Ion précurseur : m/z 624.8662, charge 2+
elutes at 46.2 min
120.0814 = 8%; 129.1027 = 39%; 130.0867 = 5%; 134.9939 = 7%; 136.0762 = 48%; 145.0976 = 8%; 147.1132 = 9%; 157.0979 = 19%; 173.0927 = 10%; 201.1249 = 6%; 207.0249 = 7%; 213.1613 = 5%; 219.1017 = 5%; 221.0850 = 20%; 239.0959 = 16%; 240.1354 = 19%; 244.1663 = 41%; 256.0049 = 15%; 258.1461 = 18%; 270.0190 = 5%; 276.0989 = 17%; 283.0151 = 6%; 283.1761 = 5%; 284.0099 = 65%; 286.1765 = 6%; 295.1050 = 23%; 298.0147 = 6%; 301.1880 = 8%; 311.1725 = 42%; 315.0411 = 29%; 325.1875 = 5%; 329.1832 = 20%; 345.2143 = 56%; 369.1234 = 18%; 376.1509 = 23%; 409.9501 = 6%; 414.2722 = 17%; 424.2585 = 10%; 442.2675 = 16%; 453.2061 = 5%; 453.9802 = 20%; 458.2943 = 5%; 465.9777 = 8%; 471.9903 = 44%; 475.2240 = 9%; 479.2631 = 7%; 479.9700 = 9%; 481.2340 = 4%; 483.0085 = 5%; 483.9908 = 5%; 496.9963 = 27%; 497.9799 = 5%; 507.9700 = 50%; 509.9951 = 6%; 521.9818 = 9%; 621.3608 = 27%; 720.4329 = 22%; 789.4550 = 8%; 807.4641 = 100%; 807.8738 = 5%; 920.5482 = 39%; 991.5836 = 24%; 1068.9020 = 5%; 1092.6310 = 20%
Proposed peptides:
1. [+43.0058]-ITALSVYLTPK: 99%
Modified residues: carbamylation on the N-terminus
Formula: C58H97N13O17
Calculated mass: 1247.7125 Da
Mass error: +4.2 ppm
Matched intensity: 55%
Backbone bonds with an ion: 10 of 10
Source protein: BTB/POZ domain-containing protein KCTD3 (KCTD3, Q9Y597)
Taxon: Homo sapiens
Annotation:
120.0814 = 8% unknown; 129.1027 = 39% a1; 130.0867 = 5% y1-NH3; 134.9939 = 7% unknown; 136.0762 = 48% imm. Y; 145.0976 = 8% internal TA-CO; 147.1132 = 9% y1; 157.0979 = 19% b1; 173.0927 = 10% internal TA; 201.1249 = 6% internal LS; 207.0249 = 7% unknown; 213.1613 = 5% unknown; 219.1017 = 5% unknown; 221.0850 = 20% unknown; 239.0959 = 16% unknown; 240.1354 = 19% b2-H2O; 244.1663 = 41% y2; 256.0049 = 15% unknown; 258.1461 = 18% b2; 270.0190 = 5% unknown; 276.0989 = 17% unknown; 283.0151 = 6% unknown; 283.1761 = 5% unknown; 284.0099 = 65% unknown; 286.1765 = 6% internal TAL; 295.1050 = 23% unknown; 298.0147 = 6% unknown; 301.1880 = 8% a3; 311.1725 = 42% b3-H2O; 315.0411 = 29% unknown; 325.1875 = 5% unknown; 329.1832 = 20% b3; 345.2143 = 56% y3; 369.1234 = 18% unknown; 376.1509 = 23% unknown; 409.9501 = 6% unknown; 414.2722 = 17% a4; 424.2585 = 10% b4-H2O; 442.2675 = 16% b4; 453.2061 = 5% unknown; 453.9802 = 20% unknown; 458.2943 = 5% y4; 465.9777 = 8% unknown; 471.9903 = 44% unknown; 475.2240 = 9% unknown; 479.2631 = 7% unknown; 479.9700 = 9% unknown; 481.2340 = 4% unknown; 483.0085 = 5% unknown; 483.9908 = 5% unknown; 496.9963 = 27% unknown; 497.9799 = 5% unknown; 507.9700 = 50% unknown; 509.9951 = 6% unknown; 521.9818 = 9% unknown; 621.3608 = 27% y5; 720.4329 = 22% y6; 789.4550 = 8% y7-H2O; 807.4641 = 100% y7; 807.8738 = 5% unknown; 920.5482 = 39% y8; 991.5836 = 24% y9; 1068.9020 = 5% unknown; 1092.6310 = 20% y10

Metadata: Origin (species): Homo sapiens. Peptides were fragmented with HCD.